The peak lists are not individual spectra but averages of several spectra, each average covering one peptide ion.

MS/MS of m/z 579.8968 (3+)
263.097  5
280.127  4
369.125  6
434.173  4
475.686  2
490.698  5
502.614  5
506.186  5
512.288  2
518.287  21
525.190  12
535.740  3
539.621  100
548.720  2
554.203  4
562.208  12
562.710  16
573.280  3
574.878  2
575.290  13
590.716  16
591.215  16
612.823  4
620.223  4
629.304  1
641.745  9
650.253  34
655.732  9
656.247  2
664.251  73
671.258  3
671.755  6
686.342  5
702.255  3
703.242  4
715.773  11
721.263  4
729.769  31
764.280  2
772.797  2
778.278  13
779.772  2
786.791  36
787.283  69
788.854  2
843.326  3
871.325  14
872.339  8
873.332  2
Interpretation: C[Carbamidomethyl]AHHNNHHDGFMNF (secure)
Modifications: carbamidomethylation on C1 | Theoretical neutral mass: 1736.6685 Da | Matched intensity: 46% | Order not fixed by the main ion series: C1-H3, N6-H7, H8-D9
Annotation:
| m/z | ion |
|---|---|
| 263.097 | y2-NH3 |
| 280.127 | y2 |
| 369.125 | b3 |
| 434.173 | y7++ |
| 506.186 | b4 |
| 562.208 | b9++ |
| 562.710 | b9++ 13C |
| 590.716 | b10++ |
| 591.215 | b10++ 13C |
| 620.223 | b5 |
| 655.732 | b11-NH3++ |
| 664.251 | b11++ |
| 721.263 | b12-NH3++ |
| 729.769 | b12++ |
| 778.278 | b13-NH3++ |
| 786.791 | b13++ |
| 843.326 | a7 |
| 871.325 | b7 |
| 872.339 | b7 13C |
| 873.332 | b7 13C2 |

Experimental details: The biological material was derived from Zea mays. For these spectra the fragmentation method was CID.